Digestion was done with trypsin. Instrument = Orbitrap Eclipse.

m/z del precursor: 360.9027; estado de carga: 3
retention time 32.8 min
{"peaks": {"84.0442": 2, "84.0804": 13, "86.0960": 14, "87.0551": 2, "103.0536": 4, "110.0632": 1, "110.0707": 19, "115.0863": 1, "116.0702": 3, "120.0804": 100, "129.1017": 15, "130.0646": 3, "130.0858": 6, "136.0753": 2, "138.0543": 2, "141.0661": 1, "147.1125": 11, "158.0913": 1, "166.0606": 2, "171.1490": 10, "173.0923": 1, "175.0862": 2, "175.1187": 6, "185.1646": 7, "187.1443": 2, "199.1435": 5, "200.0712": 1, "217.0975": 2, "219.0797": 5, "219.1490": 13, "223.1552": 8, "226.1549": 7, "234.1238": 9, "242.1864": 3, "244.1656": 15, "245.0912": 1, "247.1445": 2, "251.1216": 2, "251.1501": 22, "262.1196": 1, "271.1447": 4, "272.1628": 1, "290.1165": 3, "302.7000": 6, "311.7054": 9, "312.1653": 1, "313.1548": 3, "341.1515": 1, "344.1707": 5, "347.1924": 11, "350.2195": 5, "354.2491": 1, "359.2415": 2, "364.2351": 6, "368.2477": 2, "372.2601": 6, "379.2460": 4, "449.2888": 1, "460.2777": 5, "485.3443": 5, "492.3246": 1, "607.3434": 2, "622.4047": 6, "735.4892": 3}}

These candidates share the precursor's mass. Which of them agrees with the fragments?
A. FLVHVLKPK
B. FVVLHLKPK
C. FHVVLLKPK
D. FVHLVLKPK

Answer: B
The number of matched b and y ions is 4 for A, 9 for B, 4 for C and 5 for D.

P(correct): 0.99
Peaks accounted for: imm. K-NH3 84.0804; imm. L/I 86.0960; imm. H 110.0707; imm. F 120.0804; y1-H2O 129.1017; y1-NH3 130.0858; y1 147.1125; VV-CO internal 171.1490; VV internal 199.1435; a2 219.1490; LH-CO internal 223.1552; y2-H2O 226.1549; LK internal 242.1864; y2 244.1656; b2 247.1445; LH internal 251.1501; y5++ 311.7054; VLH internal 350.2195; y3-H2O 354.2491; LHL internal 364.2351; y6++ 368.2477; y3 372.2601; HLK internal 379.2460; VVLH internal 449.2888; y4 485.3443; y5 622.4047; y6 735.4892